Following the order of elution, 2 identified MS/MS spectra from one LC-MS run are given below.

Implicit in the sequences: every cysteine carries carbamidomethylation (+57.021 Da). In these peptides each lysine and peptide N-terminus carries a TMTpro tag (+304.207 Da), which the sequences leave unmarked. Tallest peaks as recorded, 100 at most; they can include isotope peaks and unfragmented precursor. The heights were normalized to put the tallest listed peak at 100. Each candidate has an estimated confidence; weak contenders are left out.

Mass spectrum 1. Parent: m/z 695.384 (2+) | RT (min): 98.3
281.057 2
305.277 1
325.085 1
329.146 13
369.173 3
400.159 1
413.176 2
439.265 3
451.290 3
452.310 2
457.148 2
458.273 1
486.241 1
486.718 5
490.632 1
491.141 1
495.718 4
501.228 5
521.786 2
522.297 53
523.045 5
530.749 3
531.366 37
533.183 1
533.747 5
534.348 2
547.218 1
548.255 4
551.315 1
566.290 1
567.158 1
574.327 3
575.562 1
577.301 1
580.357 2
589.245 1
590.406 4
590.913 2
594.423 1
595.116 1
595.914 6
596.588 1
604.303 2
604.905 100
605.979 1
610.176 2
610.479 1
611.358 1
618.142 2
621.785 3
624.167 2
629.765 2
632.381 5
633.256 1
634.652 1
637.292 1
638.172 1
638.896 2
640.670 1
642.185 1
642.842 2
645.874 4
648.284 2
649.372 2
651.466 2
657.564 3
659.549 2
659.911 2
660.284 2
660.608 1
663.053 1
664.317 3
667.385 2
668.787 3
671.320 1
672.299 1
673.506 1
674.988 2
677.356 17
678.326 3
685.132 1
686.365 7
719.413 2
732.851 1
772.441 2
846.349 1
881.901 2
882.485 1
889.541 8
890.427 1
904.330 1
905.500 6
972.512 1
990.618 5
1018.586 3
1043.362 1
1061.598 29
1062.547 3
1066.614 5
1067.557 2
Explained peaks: 329.146 is y(2) | 501.228 is y(4) | 671.320 is y(6) | 632.381 is b(3) | 719.413 is b(4) | 889.541 is b(6) | 1061.598 is b(8) | 686.365 is p-H2O++
Candidate: IDVSGLTAFY
Assignment confidence: 99%
Mods: only the fixed ones
Bond coverage: 4 of 9
Protein's organism: Streptomyces formicae
Precursor neutral mass: 1388.753 Da
Termini: one end was not made by the enzyme

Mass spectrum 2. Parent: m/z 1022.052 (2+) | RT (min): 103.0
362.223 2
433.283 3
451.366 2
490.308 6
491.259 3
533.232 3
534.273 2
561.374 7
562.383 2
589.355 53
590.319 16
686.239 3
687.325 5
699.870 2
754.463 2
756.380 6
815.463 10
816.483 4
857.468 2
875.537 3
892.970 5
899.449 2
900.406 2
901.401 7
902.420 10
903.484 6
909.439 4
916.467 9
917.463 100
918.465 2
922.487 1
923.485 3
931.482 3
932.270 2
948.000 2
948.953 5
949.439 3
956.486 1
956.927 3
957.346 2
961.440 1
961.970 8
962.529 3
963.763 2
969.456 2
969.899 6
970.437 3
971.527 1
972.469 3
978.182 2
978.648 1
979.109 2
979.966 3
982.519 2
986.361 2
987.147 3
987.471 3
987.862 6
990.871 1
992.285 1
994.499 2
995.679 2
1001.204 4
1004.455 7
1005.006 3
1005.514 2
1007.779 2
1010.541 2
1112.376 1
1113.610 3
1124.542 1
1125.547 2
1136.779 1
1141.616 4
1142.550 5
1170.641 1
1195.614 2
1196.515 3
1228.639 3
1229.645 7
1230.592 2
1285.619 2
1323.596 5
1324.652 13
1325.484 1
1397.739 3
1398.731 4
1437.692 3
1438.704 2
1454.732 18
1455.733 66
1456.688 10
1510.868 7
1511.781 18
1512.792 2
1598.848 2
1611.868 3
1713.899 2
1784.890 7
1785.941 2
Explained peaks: 931.482 is y(9) | 1141.616 is y(11) | 1228.639 is y(12) | 1454.732 is y(14) | 362.223 is b(1) | 433.283 is b(2) | 490.308 is b(3) | 589.355 is b(4) | 815.463 is b(6) | 1397.739 is b(12) | 1510.868 is b(13) | 1124.542 is y(11)-NH3 | 1437.692 is y(14)-NH3 | 561.374 is a(4) | 562.383 is a(4) isotope | 1398.731 is b(12) isotope | 1438.704 is y(14)-NH3 isotope
Candidate: GAGVPESPLGDLISDAQL
Assignment confidence: 99%
Mods: only the fixed ones
Bond coverage: 9 of 17
Protein's organism: Streptomyces formicae
Precursor neutral mass: 2042.089 Da
Termini: one end was not made by the enzyme

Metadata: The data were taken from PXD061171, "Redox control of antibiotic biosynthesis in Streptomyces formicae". The sample was sourced from Streptomyces formicae. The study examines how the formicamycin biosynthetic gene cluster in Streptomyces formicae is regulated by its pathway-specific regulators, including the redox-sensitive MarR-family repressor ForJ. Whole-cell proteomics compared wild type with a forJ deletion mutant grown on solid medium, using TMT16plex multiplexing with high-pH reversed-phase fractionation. Recorded for this sample: material: whole-cell biomass; medium: SFM agar; time: 5 days growth. The proteins underwent trypsin digestion. The peptide ions were fragmented by CID; the mass spectrometer was Orbitrap Eclipse.